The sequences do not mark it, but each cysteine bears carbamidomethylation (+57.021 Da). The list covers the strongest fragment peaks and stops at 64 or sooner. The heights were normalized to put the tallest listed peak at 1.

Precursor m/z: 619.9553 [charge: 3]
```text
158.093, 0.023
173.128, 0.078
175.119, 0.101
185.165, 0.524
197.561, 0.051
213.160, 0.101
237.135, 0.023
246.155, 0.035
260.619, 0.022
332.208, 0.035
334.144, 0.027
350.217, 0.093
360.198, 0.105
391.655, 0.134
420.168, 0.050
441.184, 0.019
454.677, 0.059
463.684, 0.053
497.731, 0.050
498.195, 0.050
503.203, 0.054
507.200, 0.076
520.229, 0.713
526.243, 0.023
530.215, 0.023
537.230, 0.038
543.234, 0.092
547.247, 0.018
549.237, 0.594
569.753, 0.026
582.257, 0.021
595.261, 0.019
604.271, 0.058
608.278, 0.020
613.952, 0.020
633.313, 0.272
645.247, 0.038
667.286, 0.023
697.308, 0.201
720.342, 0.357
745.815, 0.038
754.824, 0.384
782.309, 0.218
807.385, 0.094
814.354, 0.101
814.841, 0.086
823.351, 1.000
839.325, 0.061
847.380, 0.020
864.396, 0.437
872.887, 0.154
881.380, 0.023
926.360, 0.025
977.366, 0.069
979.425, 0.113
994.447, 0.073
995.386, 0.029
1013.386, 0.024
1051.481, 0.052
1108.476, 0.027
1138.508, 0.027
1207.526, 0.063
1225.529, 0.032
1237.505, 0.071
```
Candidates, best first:
1. LVHDREEDGSSICNAR, probability 99%
Formula: C73H120N26O29S
Error: +0.3 ppm
Matched intensity: 83%
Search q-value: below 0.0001
Organism: Sordaria macrospora
Observed mass: 1856.844 Da
Residues the ladder does not order: none
Peak assignments:
```text
158.093, 0.023 = y1-NH3
173.128, 0.078 = unknown
175.119, 0.101 = y1
185.165, 0.524 = a2
197.561, 0.051 = unknown
213.160, 0.101 = b2
237.135, 0.023 = VH internal
246.155, 0.035 = y2
260.619, 0.022 = y4 2+
332.208, 0.035 = b3-H2O
334.144, 0.027 = unknown
350.217, 0.093 = b3
360.198, 0.105 = y3
391.655, 0.134 = unknown
420.168, 0.050 = unknown
441.184, 0.019 = unknown
454.677, 0.059 = unknown
463.684, 0.053 = unknown
497.731, 0.050 = b8 2+
498.195, 0.050 = unknown
503.203, 0.054 = y4-NH3
507.200, 0.076 = unknown
520.229, 0.713 = y4
526.243, 0.023 = b9 2+
530.215, 0.023 = DREE internal
537.230, 0.038 = unknown
543.234, 0.092 = unknown
547.247, 0.018 = unknown
549.237, 0.594 = y14 3+
569.753, 0.026 = b10 2+
582.257, 0.021 = y15 3+
595.261, 0.019 = unknown
604.271, 0.058 = b11-H2O 2+
608.278, 0.020 = unknown
613.952, 0.020 = p-H2O 3+
633.313, 0.272 = y5
645.247, 0.038 = unknown
667.286, 0.023 = unknown
697.308, 0.201 = y12 2+
720.342, 0.357 = y6
745.815, 0.038 = y13-H2O 2+
754.824, 0.384 = y13 2+
782.309, 0.218 = unknown
807.385, 0.094 = y7
814.354, 0.101 = y14-H2O 2+
814.841, 0.086 = y14-NH3 2+
823.351, 1.000 = y14 2+
839.325, 0.061 = unknown
847.380, 0.020 = y8-NH3
864.396, 0.437 = y8
872.887, 0.154 = y15 2+
881.380, 0.023 = unknown
926.360, 0.025 = unknown
977.366, 0.069 = unknown
979.425, 0.113 = y9
994.447, 0.073 = b8
995.386, 0.029 = unknown
1013.386, 0.024 = unknown
1051.481, 0.052 = b9
1108.476, 0.027 = y10
1138.508, 0.027 = b10
1207.526, 0.063 = b11-H2O
1225.529, 0.032 = b11
1237.505, 0.071 = y11
```

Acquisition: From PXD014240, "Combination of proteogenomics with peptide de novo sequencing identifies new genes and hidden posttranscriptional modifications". The sample was obtained from Sordaria macrospora. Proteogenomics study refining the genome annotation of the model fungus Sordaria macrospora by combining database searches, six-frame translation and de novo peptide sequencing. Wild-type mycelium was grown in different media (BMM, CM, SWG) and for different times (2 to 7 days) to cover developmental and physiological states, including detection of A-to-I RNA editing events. enzyme=trypsin.